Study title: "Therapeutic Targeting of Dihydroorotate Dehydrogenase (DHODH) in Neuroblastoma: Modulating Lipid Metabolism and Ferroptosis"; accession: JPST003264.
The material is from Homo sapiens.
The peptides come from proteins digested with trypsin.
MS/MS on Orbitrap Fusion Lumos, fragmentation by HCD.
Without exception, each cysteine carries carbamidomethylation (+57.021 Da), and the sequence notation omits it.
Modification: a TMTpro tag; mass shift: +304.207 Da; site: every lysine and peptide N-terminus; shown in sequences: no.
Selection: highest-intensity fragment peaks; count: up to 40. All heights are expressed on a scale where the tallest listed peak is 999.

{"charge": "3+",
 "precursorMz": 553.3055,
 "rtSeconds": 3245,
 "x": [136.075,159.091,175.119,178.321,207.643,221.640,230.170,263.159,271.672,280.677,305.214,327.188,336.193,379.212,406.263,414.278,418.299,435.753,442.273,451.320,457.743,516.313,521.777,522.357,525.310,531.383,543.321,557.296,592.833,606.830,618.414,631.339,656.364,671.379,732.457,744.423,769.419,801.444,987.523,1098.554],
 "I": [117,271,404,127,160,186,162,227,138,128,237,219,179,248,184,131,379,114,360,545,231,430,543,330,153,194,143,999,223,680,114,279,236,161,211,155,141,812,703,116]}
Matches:
1) HTQWGLDLLDR	firm
Chemical formula: C68[13C]7H117N19[15N]2O21 | Precursor mass error: +2.3 ppm | Explained intensity: 47% | Bond coverage: 8 of 10 | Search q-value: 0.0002 | Protein: Cdc42-interacting protein 4 (TRIP10, Q15642) | Location: 17-27 | Species: Homo sapiens | Stretches of unproven order: L8-D10
Fragment annotation: 801.444 y7, 987.523 y8, 516.313 y4, 175.119 y1, 442.273 b1, 631.339 y5, 159.091 immonium W, 305.214 whole tag, 457.743 b5²⁺, 263.159 b2-H2O²⁺, 327.188 b3-H2O²⁺, 221.640 b1²⁺, 336.193 b3²⁺, 671.379 b3, 744.423 y6, 525.310 b2-H2O, 543.321 b2, 414.278 a1, 1098.554 y9-NH3